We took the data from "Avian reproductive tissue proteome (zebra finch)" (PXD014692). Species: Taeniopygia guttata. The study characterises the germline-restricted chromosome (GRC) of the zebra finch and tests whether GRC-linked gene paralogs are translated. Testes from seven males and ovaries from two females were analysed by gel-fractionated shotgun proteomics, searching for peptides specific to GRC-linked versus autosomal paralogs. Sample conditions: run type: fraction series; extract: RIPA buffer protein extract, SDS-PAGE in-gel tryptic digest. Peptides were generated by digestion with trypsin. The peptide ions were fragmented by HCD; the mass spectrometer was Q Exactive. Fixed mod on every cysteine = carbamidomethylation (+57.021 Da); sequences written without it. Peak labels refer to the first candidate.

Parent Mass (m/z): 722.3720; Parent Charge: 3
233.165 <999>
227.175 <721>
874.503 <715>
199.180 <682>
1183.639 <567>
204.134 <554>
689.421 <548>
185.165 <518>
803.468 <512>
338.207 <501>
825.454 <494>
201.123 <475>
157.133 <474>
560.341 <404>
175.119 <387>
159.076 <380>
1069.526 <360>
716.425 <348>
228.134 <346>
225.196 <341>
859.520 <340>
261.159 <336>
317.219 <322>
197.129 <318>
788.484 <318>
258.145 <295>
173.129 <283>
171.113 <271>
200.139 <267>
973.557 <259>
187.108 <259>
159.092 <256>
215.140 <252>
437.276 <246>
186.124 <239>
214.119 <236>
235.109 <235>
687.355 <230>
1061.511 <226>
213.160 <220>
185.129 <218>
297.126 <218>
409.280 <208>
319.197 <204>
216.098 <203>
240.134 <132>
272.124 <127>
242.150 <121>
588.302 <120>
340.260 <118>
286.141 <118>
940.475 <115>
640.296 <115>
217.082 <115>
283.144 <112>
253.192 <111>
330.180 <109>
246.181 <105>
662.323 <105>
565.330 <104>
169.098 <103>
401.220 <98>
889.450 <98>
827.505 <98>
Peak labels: 204.134 [y2 +GK]; 317.219 [y3 +L]; 560.341 [y6 +GSV]; 716.425 [y8 +GV]; 803.468 [y9 +S]; 874.503 [y10 +A]; 973.557 [y11 +V]; 159.076 [b2 +SA]; 258.145 [b3 +V]; 588.302 [b7]; 1061.511 [b12]; 186.124 [y2-H2O]; 187.108 [y2-NH3]; 240.134 [b3-H2O]; 214.119 [internal-GVG]; 216.098 [internal-ASG]; 286.141 [internal-VGQ(deam)]
Top hit: SAVSSGVSTVGQ(deam)MVASGVGSVLGK (0.80)
Measured neutral mass: 2164.094 Da